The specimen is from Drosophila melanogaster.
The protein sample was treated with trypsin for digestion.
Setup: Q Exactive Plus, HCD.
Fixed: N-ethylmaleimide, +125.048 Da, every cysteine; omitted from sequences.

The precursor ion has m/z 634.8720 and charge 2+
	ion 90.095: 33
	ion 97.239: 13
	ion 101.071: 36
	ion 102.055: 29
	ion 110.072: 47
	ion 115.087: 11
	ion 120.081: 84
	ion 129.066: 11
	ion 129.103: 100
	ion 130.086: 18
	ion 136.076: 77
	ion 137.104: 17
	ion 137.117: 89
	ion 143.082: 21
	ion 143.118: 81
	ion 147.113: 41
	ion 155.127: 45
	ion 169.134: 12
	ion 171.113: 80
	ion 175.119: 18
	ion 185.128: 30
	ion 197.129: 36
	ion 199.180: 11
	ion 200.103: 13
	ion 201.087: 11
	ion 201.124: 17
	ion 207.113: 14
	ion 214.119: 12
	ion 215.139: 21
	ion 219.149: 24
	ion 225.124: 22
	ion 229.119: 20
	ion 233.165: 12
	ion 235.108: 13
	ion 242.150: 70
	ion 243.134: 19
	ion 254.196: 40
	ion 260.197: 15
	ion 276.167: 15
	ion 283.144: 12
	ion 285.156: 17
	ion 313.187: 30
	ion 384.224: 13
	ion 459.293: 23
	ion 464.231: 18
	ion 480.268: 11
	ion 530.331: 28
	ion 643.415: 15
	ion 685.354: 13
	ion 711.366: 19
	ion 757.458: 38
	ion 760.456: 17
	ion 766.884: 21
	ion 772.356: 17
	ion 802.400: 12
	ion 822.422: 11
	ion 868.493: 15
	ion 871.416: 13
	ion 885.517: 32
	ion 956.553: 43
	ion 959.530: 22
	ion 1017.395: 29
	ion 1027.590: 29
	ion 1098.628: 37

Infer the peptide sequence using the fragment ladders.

The 2+ precursor at m/z 634.8720 corresponds to a neutral mass of 1267.729 Da.

The y-ion series, read from the C-terminus, with a start of 19.018 (water plus a proton):
y1 147.113: +128.095 = K
y2 260.197: +113.084 = L/I
y4 459.293: +199.096 = maybe A + Q; order not shown
y5 530.331: +71.038 = A
y6 643.415: +113.084 = L/I
y7 757.458: +114.043 = N
y8 885.517: +128.059 = Q
y9 956.553: +71.036 = A
y10 1027.590: +71.037 = A
y11 1098.628: +71.038 = A
From: last y ion; to: whole peptide (MH+); difference: 170.11 = maybe A + V, or G + L/I; order not shown

b series (read from the N-terminus; start 1.007, a proton):
b2 171.113: +170.106 = maybe A + V, or G + L/I; order not shown
b3 242.150: +71.037 = A
b4 313.187: +71.037 = A
b5 384.224: +71.037 = A

The steps fix <170.106>AAAQNLA<199.096>LK, where a mass stands for residues that they leave open. I and L are not distinguished.

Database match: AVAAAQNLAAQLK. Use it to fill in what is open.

- AV: calculated 170.106, observed 170.106
- AQ: calculated 199.096, observed 199.096
Peptide mass: 1267.725 Da (calculated).

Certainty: almost certain, 99%
Peak labels:
147.113 → y1
260.197 → y2
459.293 → y4
530.331 → y5
643.415 → y6
757.458 → y7
885.517 → y8
956.553 → y9
1027.590 → y10
1098.628 → y11
171.113 → b2
242.150 → b3
313.187 → b4
384.224 → b5
129.103 → y1-H2O
130.086 → y1-NH3
868.493 → y8-NH3
143.118 → a2
214.119 → internal AAA
101.071 → Imm-Q